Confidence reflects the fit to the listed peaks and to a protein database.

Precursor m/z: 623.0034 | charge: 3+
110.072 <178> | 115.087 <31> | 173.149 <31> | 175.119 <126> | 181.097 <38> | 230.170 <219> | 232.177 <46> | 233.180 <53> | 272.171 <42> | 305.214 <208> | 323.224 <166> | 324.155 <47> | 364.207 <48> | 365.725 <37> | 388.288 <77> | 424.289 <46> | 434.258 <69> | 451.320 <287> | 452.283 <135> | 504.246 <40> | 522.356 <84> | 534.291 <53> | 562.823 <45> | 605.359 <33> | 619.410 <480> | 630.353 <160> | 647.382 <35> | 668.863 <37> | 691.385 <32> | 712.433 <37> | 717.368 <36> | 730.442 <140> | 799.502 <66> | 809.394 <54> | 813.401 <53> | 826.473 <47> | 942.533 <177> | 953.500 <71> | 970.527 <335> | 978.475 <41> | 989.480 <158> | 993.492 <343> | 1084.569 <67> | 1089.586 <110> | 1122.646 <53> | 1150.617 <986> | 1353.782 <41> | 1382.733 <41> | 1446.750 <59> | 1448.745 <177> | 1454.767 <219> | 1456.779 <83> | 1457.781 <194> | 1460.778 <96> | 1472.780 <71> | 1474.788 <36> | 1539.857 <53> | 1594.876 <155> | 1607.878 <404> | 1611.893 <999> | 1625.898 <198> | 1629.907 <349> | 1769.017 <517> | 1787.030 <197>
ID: [+304.2071]-EGRPPEPT[+79.9663]PAK[+304.2071]
Assignment confidence: very strong, 99%
Monoisotopic mass: 1865.9898 Da
Error: -0.7 ppm
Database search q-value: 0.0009
From protein: Serine/arginine repetitive matrix protein 2 (SRRM2, Q9UQ35)
Protein positions: 2592-2602
Species: Homo sapiens
Precursor neutral mass: 1865.988 Da
Stretches of unproven order: G2-R3, P4-E6
Peak assignments: 1150.62 b8-H3PO4; 619.41 y3; 970.53 b6; 451.32 y1; 305.21 tag ion; 942.53 a6; 630.35 b3-NH3; 522.36 y2; 953.50 b6-NH3; 434.26 b1; 799.50 y5-H3PO4; 1122.65 y8-H3PO4; 534.29 b7++; 364.21 b4-NH3++; 324.16 int. PPE; 647.38 b3

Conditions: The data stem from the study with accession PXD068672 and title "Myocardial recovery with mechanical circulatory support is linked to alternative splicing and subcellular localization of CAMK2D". Organism(s): Homo sapiens. Sample conditions: material: left ventricular myocardium. Proteins were cut into peptides with trypsin. Mass spectrometer used: Q Exactive HF-X. Processing: isotope clusters collapsed and converted to charge 1; other peaks left as measured.